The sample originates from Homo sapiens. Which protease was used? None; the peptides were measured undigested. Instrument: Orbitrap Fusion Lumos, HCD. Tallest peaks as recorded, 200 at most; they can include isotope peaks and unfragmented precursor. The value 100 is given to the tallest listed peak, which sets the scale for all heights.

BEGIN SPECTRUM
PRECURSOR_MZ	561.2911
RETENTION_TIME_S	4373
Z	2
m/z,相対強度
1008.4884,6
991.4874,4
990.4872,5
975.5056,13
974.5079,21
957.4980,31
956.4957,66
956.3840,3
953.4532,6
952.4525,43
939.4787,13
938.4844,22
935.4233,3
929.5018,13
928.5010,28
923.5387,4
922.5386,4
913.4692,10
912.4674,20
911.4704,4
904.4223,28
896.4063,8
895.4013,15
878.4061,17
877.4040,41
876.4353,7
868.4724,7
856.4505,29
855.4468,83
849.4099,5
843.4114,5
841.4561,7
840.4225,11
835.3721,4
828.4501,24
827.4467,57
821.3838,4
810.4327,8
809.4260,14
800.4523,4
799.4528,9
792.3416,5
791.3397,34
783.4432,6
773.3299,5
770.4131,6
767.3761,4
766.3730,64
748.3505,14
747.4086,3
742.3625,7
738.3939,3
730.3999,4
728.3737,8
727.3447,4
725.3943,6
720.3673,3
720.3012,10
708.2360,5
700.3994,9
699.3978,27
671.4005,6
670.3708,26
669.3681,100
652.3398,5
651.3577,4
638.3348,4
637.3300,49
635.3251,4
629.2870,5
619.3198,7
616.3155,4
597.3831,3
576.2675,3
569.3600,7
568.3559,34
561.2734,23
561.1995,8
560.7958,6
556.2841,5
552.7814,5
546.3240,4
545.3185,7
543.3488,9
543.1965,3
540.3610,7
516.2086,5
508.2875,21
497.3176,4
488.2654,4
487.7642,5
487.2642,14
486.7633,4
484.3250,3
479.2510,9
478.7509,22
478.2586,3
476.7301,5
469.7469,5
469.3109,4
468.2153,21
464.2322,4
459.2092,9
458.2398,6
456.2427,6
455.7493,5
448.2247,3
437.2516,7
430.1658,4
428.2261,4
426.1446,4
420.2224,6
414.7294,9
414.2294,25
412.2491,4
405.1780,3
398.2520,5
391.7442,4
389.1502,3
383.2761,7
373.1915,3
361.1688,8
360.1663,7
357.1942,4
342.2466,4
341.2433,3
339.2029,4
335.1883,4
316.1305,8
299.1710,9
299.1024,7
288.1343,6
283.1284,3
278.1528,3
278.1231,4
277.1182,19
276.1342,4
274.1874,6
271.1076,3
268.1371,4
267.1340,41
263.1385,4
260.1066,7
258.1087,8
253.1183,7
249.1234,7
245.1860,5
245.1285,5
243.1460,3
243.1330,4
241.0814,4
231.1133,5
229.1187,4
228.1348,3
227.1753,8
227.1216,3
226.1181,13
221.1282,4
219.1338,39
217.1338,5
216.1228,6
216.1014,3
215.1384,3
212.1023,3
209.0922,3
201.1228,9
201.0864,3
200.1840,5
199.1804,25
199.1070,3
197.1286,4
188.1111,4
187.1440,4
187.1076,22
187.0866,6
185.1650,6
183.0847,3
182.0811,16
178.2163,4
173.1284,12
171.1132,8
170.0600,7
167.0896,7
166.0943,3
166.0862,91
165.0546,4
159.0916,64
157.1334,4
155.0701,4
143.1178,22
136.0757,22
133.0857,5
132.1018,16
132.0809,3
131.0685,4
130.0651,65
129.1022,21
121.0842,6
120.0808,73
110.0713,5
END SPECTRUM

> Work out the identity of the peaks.
120.0808 imm F, 121.0842 imm F iso1, 159.0916 imm W, 166.0862 y1+, 167.0896 y1+ iso1, 199.1804 a2+, 200.1840 a2+ iso1, 227.1753 b2+, 249.1234 y2-H2O+, 267.1340 y2+, 268.1371 y2+ iso1, 335.1883 b6++, 383.2761 b3+, 428.2261 b7++, 469.7469 b8-H2O++, 478.7509 b8++, 479.2510 b8++ iso1, 497.3176 b4+, 552.7814 prec-NH3++, 651.3577 b6-H2O+, 652.3398 b6-NH3+, 669.3681 b6+, 670.3708 b6+ iso1, 827.4467 a7+, 828.4501 a7+ iso1, 855.4468 b7+, 856.4505 b7+ iso1, 895.4013 y7+, 896.4063 y7+ iso1, 928.5010 a8+, 929.5018 a8+ iso1, 938.4844 b8-H2O+, 956.4957 b8+, 957.4980 b8+ iso1, 990.4872 y8-H2O+, 991.4874 y8-H2O+ iso1, 1008.4884 y8+

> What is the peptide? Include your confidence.
- LIRNGDWTF (99%)
Probable co-eluting peptide: GLWEEAYRV (2+), giving 171.1132 b2+, 274.1874 y2+, 357.1942 b3+, 437.2516 y3+, 508.2875 y4+, 637.3300 y5+, 766.3730 y6+, 952.4525 y7+